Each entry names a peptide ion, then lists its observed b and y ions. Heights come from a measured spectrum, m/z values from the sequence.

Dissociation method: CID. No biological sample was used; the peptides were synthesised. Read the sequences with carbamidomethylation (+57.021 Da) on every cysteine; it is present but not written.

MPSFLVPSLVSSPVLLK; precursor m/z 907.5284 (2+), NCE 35
463.201 ; intensité 0.010 [b4] | 569.402 ; intensité 0.020 [y5] | 570.355 ; intensité 0.020 [y11^2+] | 576.285 ; intensité 0.060 [b5] | 656.434 ; intensité 0.040 [y6] |
675.353 ; intensité 0.250 [b6] | 676.432 ; intensité 0.110 [y13^2+] | 743.466 ; intensité 0.060 [y7] | 772.406 ; intensité 0.070 [b7] | 793.482 ; intensité 0.020 [y15^2+] |
842.535 ; intensité 0.080 [y8] | 955.619 ; intensité 0.020 [y9] | 972.522 ; intensité 0.020 [b9] | 1042.651 ; intensité 0.020 [y10] | 1071.591 ; intensité 0.030 [b10] |
1139.703 ; intensité 1.000 [y11] | 1158.623 ; intensité 0.020 [b11] | 1238.772 ; intensité 0.130 [y12] | 1245.655 ; intensité 0.010 [b12] | 1351.856 ; intensité 0.040 [y13] |
1441.776 ; intensité 0.020 [b14] | 1585.956 ; intensité 0.010 [y15]

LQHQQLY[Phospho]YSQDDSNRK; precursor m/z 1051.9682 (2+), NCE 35
379.209 ; intensité 0.080 [b3] | 417.257 ; intensité 0.010 [y3] | 504.289 ; intensité 0.270 [y4] | 507.267 ; intensité 0.130 [b4] | 619.316 ; intensité 0.330 [y5] |
635.326 ; intensité 0.110 [b5] | 734.343 ; intensité 0.120 [y6] | 748.410 ; intensité 0.260 [b6] | 862.401 ; intensité 0.080 [y7] | 931.397 ; intensité 1.000 [y14^2+] |
949.433 ; intensité 0.240 [y8] | 978.915 ; intensité 0.330 [b15^2+] | 991.440 ; intensité 0.270 [b7] | 995.426 ; intensité 0.510 [y15^2+] | 1112.497 ; intensité 0.250 [y9] |
1154.503 ; intensité 0.180 [b8] | 1241.535 ; intensité 0.040 [b9] | 1355.526 ; intensité 0.190 [y10] | 1369.594 ; intensité 0.080 [b10] | 1468.610 ; intensité 0.110 [y11] |
1484.621 ; intensité 0.290 [b11] | 1596.669 ; intensité 0.020 [y12] | 1599.648 ; intensité 0.310 [b12] | 1724.728 ; intensité 0.020 [y13] | 1800.723 ; intensité 0.020 [b14]

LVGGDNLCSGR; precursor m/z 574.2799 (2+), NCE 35
213.160 ; intensité 0.150 [b2] | 232.140 ; intensité 0.020 [y2] | 270.181 ; intensité 0.020 [b3] | 319.172 ; intensité 0.090 [y3] | 327.203 ; intensité 0.010 [b4] |
442.230 ; intensité 0.050 [b5] | 468.204 ; intensité 0.250 [y9^2+] | 479.203 ; intensité 0.220 [y4] | 517.738 ; intensité 0.150 [y10^2+] | 556.273 ; intensité 0.090 [b6] |
592.287 ; intensité 0.070 [y5] | 669.357 ; intensité 0.050 [b7] | 706.330 ; intensité 0.090 [y6] | 821.357 ; intensité 0.040 [y7] | 829.387 ; intensité 0.020 [b8] |
878.378 ; intensité 0.070 [y8] | 935.400 ; intensité 1.000 [y9]

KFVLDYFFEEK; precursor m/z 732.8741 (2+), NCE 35
276.171 ; intensité 0.160 [b2] | 375.239 ; intensité 0.090 [b3] | 405.198 ; intensité 0.030 [y3] | 488.323 ; intensité 0.160 [b4] | 489.216 ; intensité 0.030 [y7^2+] |
552.266 ; intensité 0.130 [y4] | 603.350 ; intensité 0.310 [b5] | 668.827 ; intensité 0.010 [y10^2+] | 699.335 ; intensité 0.150 [y5] | 766.413 ; intensité 0.060 [b6] |
862.398 ; intensité 0.540 [y6] | 913.482 ; intensité 0.120 [b7] | 977.425 ; intensité 0.480 [y7] | 1060.550 ; intensité 0.090 [b8] | 1090.509 ; intensité 0.580 [y8] |
1189.578 ; intensité 1.000 [y9] | 1318.635 ; intensité 0.170 [b10] | 1336.646 ; intensité 0.760 [y10]

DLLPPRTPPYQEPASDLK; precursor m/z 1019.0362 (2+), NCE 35
342.202 ; intensité 0.010 [b3] | 439.255 ; intensité 0.020 [b4] | 462.256 ; intensité 0.020 [y4] | 533.293 ; intensité 0.020 [y5] | 630.346 ; intensité 0.250 [y6] |
673.335 ; intensité 0.020 [y12^2+] | 692.409 ; intensité 0.050 [b6] | 752.893 ; intensité 0.010 [b13^2+] | 759.388 ; intensité 0.050 [y7] | 793.457 ; intensité 0.100 [b7] |
799.912 ; intensité 0.020 [y14^2+] | 831.928 ; intensité 0.040 [b15^2+] | 848.439 ; intensité 1.000 [y15^2+] | 887.447 ; intensité 0.040 [y8] | 889.441 ; intensité 0.020 [b16^2+] |
890.509 ; intensité 0.170 [b8] | 904.981 ; intensité 0.060 [y16^2+] | 945.983 ; intensité 0.040 [b17^2+] | 961.523 ; intensité 0.410 [y17^2+] | 987.562 ; intensité 0.350 [b9] |
1050.510 ; intensité 0.020 [y9] | 1147.563 ; intensité 0.280 [y10] | 1150.625 ; intensité 0.040 [b10] | 1244.616 ; intensité 0.120 [y11] | 1278.684 ; intensité 0.100 [b11] |
1345.663 ; intensité 0.030 [y12] | 1407.727 ; intensité 0.330 [b12] | 1575.817 ; intensité 0.040 [b14] | 1598.817 ; intensité 0.050 [y14] | 1662.849 ; intensité 0.030 [b15] |
1695.870 ; intensité 0.080 [y15] | 1777.875 ; intensité 0.180 [b16] | 1890.960 ; intensité 0.020 [b17]

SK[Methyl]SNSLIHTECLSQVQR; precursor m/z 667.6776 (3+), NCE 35
216.116 ; intensité 0.050 [b4^2+] | 230.150 ; intensité 0.080 [b2] | 265.656 ; intensité 0.040 [y4^2+] | 303.178 ; intensité 0.130 [y2] | 309.172 ; intensité 0.030 [y5^2+] |
316.174 ; intensité 0.020 [b6^2+] | 317.182 ; intensité 0.030 [b3] | 365.714 ; intensité 0.040 [y6^2+] | 402.246 ; intensité 0.140 [y3] | 431.225 ; intensité 0.070 [b4] |
441.246 ; intensité 0.500 [b8^2+] | 445.729 ; intensité 0.100 [y7^2+] | 491.769 ; intensité 0.420 [b9^2+] | 510.251 ; intensité 0.060 [y8^2+] | 518.257 ; intensité 0.130 [b5] |
530.305 ; intensité 0.270 [y4] | 556.291 ; intensité 0.450 [b10^2+] | 560.774 ; intensité 0.210 [y9^2+] | 617.337 ; intensité 0.820 [y5] | 629.304 ; intensité 0.910 [y10^2+] |
631.341 ; intensité 0.540 [b6] | 636.306 ; intensité 0.810 [b11^2+] | 685.846 ; intensité 0.050 [y11^2+] | 692.848 ; intensité 0.360 [b12^2+] | 730.421 ; intensité 0.470 [y6] |
736.364 ; intensité 0.180 [b13^2+] | 742.388 ; intensité 0.100 [y12^2+] | 744.425 ; intensité 0.900 [b7] | 785.904 ; intensité 0.110 [y13^2+] | 800.393 ; intensité 0.260 [b14^2+] |
842.925 ; intensité 0.090 [y14^2+] | 849.928 ; intensité 0.200 [b15^2+] | 881.484 ; intensité 0.340 [b8] | 886.441 ; intensité 0.680 [y15^2+] | 890.451 ; intensité 1.000 [y7] |
913.957 ; intensité 0.230 [b16^2+] | 957.497 ; intensité 0.050 [y16^2+] | 982.532 ; intensité 0.030 [b9] | 1019.494 ; intensité 0.550 [y8] | 1111.574 ; intensité 0.060 [b10] |
1120.542 ; intensité 0.580 [y9] | 1257.600 ; intensité 0.080 [y10] | 1370.685 ; intensité 0.020 [y11]

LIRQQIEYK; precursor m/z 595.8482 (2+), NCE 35
310.176 ; intensité 0.380 [y2] | 383.277 ; intensité 0.050 [b3] | 439.219 ; intensité 0.050 [y3] | 441.264 ; intensité 0.020 [b7^2+] | 482.764 ; intensité 0.040 [y7^2+] |
511.335 ; intensité 0.020 [b4] | 522.795 ; intensité 0.030 [b8^2+] | 539.306 ; intensité 0.030 [y8^2+] | 552.303 ; intensité 0.080 [y4] | 639.394 ; intensité 0.070 [b5] |
752.478 ; intensité 0.170 [b6] | 808.420 ; intensité 0.030 [y6] | 881.520 ; intensité 1.000 [b7] | 964.521 ; intensité 0.030 [y7] | 1044.584 ; intensité 0.260 [b8]

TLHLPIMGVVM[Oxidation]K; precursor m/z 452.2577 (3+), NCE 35
147.113 ; intensité 0.020 [y1] | 197.112 ; intensité 0.020 [y3^2+] | 215.139 ; intensité 0.040 [b2] | 233.145 ; intensité 0.030 [b4^2+] | 246.646 ; intensité 0.030 [y4^2+] |
275.157 ; intensité 0.090 [y5^2+] | 281.671 ; intensité 0.090 [b5^2+] | 294.148 ; intensité 0.040 [y2] | 338.213 ; intensité 0.310 [b6^2+] | 340.677 ; intensité 0.580 [y6^2+] |
352.198 ; intensité 0.030 [b3] | 393.217 ; intensité 0.360 [y3] | 397.219 ; intensité 0.020 [y7^2+] | 403.733 ; intensité 0.340 [b7^2+] | 432.244 ; intensité 0.130 [b8^2+] |
445.746 ; intensité 0.140 [y8^2+] | 465.282 ; intensité 0.020 [b4] | 481.778 ; intensité 0.180 [b9^2+] | 492.285 ; intensité 0.120 [y4] | 502.288 ; intensité 0.020 [y9^2+] |
531.312 ; intensité 0.040 [b10^2+] | 549.307 ; intensité 1.000 [y5] | 562.335 ; intensité 0.080 [b5] | 570.817 ; intensité 0.080 [y10^2+] | 604.830 ; intensité 0.050 [b11^2+] |
627.359 ; intensité 0.030 [y11^2+] | 675.419 ; intensité 0.480 [b6] | 680.347 ; intensité 0.370 [y6] | 806.459 ; intensité 0.100 [b7] | 863.481 ; intensité 0.050 [b8]

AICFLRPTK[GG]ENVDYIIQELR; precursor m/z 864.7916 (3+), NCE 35
288.203 ; intensité 0.080 [y2] | 345.159 ; intensité 0.100 [b3] | 417.246 ; intensité 0.100 [y3] | 429.736 ; intensité 0.010 [b7^2+] | 492.228 ; intensité 0.110 [b4] |
545.304 ; intensité 0.310 [y4] | 574.819 ; intensité 0.030 [y9^2+] | 601.329 ; intensité 0.050 [b9^2+] | 605.312 ; intensité 0.110 [b5] | 631.841 ; intensité 0.010 [y10^2+] |
658.388 ; intensité 0.770 [y5] | 665.850 ; intensité 0.120 [b10^2+] | 696.362 ; intensité 0.010 [y11^2+] | 722.872 ; intensité 0.090 [b11^2+] | 761.413 ; intensité 0.810 [b6] |
771.472 ; intensité 0.450 [y6] | 772.406 ; intensité 0.680 [b12^2+] | 817.431 ; intensité 0.070 [y12^2+] | 829.920 ; intensité 0.280 [b13^2+] | 911.451 ; intensité 0.230 [b14^2+] |
916.481 ; intensité 0.160 [y14^2+] | 934.536 ; intensité 0.470 [y7] | 959.513 ; intensité 0.250 [b8] | 967.993 ; intensité 0.380 [b15^2+] | 994.532 ; intensité 0.170 [y15^2+] |
1024.535 ; intensité 0.220 [b16^2+] | 1049.563 ; intensité 1.000 [y8] | 1051.074 ; intensité 0.650 [y16^2+] | 1088.565 ; intensité 0.120 [b17^2+] | 1124.608 ; intensité 0.200 [y17^2+] |
1148.631 ; intensité 0.220 [y9] | 1153.086 ; intensité 0.150 [b18^2+] | 1201.651 ; intensité 0.070 [b9] | 1204.623 ; intensité 0.520 [y18^2+] | 1209.628 ; intensité 0.100 [b19^2+] |
1262.674 ; intensité 0.130 [y10] | 1330.694 ; intensité 0.070 [b10] | 1391.717 ; intensité 0.070 [y11] | 1444.737 ; intensité 0.020 [b11]

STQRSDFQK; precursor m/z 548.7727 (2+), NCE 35
189.087 ; intensité 0.020 [b2] | 275.171 ; intensité 0.040 [y2] | 338.156 ; intensité 0.010 [b6^2+] | 390.704 ; intensité 0.010 [y6^2+] | 411.691 ; intensité 0.090 [b7^2+] |
422.240 ; intensité 0.540 [y3] | 454.733 ; intensité 0.090 [y7^2+] | 473.247 ; intensité 0.090 [b4] | 475.720 ; intensité 0.080 [b8^2+] | 505.257 ; intensité 0.080 [y8^2+] |
537.267 ; intensité 0.210 [y4] | 560.279 ; intensité 0.020 [b5] | 624.299 ; intensité 0.060 [y5] | 675.306 ; intensité 1.000 [b6] | 780.400 ; intensité 0.040 [y6] |
822.374 ; intensité 0.330 [b7] | 908.458 ; intensité 0.050 [y7] | 950.433 ; intensité 0.610 [b8]

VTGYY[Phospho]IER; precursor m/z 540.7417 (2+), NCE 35
175.119 ; intensité 0.020 [y1] | 201.123 ; intensité 0.170 [b2] | 304.162 ; intensité 0.020 [y2] | 412.173 ; intensité 0.020 [y5^2+] | 417.246 ; intensité 0.040 [y3] |
421.208 ; intensité 0.040 [b4] | 440.684 ; intensité 0.420 [y6^2+] | 491.208 ; intensité 0.440 [y7^2+] | 660.275 ; intensité 0.230 [y4] | 664.238 ; intensité 0.020 [b5] |
777.322 ; intensité 0.020 [b6] | 823.339 ; intensité 0.090 [y5] | 880.360 ; intensité 1.000 [y6] | 906.365 ; intensité 0.030 [b7] | 981.408 ; intensité 0.080 [y7]